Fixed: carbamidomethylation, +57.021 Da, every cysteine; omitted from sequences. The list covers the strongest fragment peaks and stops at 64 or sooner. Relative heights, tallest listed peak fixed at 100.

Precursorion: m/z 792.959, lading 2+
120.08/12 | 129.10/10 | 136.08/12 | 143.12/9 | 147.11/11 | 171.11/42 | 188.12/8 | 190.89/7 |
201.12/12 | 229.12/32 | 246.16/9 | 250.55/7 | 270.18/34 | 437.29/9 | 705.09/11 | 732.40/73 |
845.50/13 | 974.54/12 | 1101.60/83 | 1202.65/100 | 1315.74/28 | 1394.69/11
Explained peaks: y11+ 1202.65, y10+ 1101.60, y6+ 732.40, b2+ 171.11, b3+ 270.18, y12+ 1315.74, y7+ 845.50, imm(F) 120.08, a2+ 143.12, y2+ 246.16
First choice: AVVLTGAQIPIFEAR, probability 0.99
Mods: none
Theoretical neutral mass: 1583.9035 Da
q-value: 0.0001
Order not shown by the fragments: A1-V2, G6-Q8, P10-E13, A14-R15

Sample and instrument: Species listed for the study: Spodoptera frugiperda and Trichoplusia ni. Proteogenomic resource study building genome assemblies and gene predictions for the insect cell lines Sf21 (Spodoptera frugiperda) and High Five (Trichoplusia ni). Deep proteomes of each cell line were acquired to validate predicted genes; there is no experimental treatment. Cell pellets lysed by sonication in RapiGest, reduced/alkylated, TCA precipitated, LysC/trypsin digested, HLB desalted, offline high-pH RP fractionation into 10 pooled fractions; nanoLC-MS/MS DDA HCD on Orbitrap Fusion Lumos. Sample details: strain: High Five; material: cells; extract: tryptic peptides, high pH reversed-phase prefractionated; method: MaxQuant Andromeda peak list, HCD FTMS. Cleaved with trypsin. Charge deconvolution was applied to those fragments whose charge was readable.